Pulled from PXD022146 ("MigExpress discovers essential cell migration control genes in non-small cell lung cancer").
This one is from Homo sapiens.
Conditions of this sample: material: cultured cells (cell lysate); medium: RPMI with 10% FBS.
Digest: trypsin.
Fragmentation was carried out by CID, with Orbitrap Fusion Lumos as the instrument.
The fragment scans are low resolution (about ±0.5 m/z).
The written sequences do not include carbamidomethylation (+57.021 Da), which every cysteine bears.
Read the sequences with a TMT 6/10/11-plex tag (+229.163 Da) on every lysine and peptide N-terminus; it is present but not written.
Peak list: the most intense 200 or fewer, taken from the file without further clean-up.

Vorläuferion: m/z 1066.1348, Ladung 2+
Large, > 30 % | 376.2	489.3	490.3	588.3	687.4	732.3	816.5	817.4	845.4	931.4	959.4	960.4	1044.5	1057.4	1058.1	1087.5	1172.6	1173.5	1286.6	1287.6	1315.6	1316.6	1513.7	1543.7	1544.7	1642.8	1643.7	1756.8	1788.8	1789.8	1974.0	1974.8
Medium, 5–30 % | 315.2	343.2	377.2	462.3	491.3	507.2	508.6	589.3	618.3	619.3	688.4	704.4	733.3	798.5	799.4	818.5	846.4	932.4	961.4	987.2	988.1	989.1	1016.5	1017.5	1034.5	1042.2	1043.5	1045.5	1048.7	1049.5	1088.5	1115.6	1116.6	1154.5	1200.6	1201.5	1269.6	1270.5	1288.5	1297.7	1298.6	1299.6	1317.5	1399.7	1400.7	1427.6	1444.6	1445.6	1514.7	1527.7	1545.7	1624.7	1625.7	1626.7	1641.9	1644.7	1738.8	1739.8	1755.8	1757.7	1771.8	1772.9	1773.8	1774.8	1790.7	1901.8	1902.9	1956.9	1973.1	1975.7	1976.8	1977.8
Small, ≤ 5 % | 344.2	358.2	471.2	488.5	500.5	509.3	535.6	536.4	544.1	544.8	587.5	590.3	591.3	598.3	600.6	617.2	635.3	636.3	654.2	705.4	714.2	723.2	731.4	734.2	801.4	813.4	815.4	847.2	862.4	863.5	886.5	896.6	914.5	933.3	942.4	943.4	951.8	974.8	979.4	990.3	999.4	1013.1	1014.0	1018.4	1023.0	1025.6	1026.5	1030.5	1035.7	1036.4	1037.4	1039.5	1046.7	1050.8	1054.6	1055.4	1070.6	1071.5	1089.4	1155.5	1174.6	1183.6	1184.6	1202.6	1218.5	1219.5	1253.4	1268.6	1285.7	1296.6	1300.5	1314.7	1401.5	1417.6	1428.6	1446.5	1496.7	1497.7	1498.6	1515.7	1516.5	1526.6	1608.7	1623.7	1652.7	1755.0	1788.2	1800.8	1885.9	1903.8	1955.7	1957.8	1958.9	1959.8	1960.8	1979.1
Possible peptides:
  IFQNLNGALDEVVLK: high
Bond coverage: 14 of 14
Protein match: Multifunctional procollagen lysine hydroxylase and glycosyltransferase LH3 (PLOD3, O60568)
Residues: 218-232
Residues the ladder does not order: none
Ions assigned: 315.2 (a1); 343.2 (b1); 358.2 (y1-H2O); 376.2 (y1); 377.2 (y1 13C); 462.3 (a2); 471.2 (y2-H2O); 489.3 (y2); 588.3 (y3); 589.3 (y3 13C); 618.3 (b3); 619.3 (b3 13C); 687.4 (y4); 688.4 (y4 13C); 704.4 (a4); 732.3 (b4); 733.3 (b4 13C); 816.5 (y5); 817.4 (y5 13C); 845.4 (b5); 846.4 (b5 13C); 914.5 (y6-NH3); 931.4 (y6); 932.4 (y6 13C); 942.4 (b6-NH3); 943.4 (b6-NH3 13C); 959.4 (b6); 960.4 (b6 13C); 999.4 (b7-NH3); 1016.5 (b7); 1017.5 (b7 13C); 1026.5 (y7-H2O); 1044.5 (y7); 1045.5 (y7 13C); 1057.4 (prec-H2O 2+); 1070.6 (b8-NH3); 1087.5 (b8); 1088.5 (b8 13C); 1115.6 (y8); 1116.6 (y8 13C); 1154.5 (y9-H2O); 1172.6 (y9); 1173.5 (y9 13C); 1183.6 (b9-NH3); 1200.6 (b9); 1201.5 (b9 13C); 1268.6 (y10-H2O); 1269.6 (y10-NH3); 1270.5 (y10-NH3 13C); 1286.6 (y10); 1287.6 (y10 13C); 1297.7 (b10-H2O); 1298.6 (b10-NH3); 1299.6 (b10-NH3 13C); 1315.6 (b10); 1316.6 (b10 13C); 1399.7 (y11); 1400.7 (y11 13C); 1427.6 (b11-NH3); 1428.6 (b11-NH3 13C); 1444.6 (b11); 1445.6 (b11 13C); 1496.7 (y12-NH3); 1513.7 (y12); 1514.7 (y12 13C); 1526.6 (b12-NH3); 1543.7 (b12); 1624.7 (b13-H2O); 1625.7 (b13-NH3); 1626.7 (b13-NH3 13C); 1641.9 (y13); 1642.8 (b13); 1643.7 (b13 13C); 1738.8 (b14-NH3); 1739.8 (b14-NH3 13C); 1755.8 (b14); 1788.8 (y14)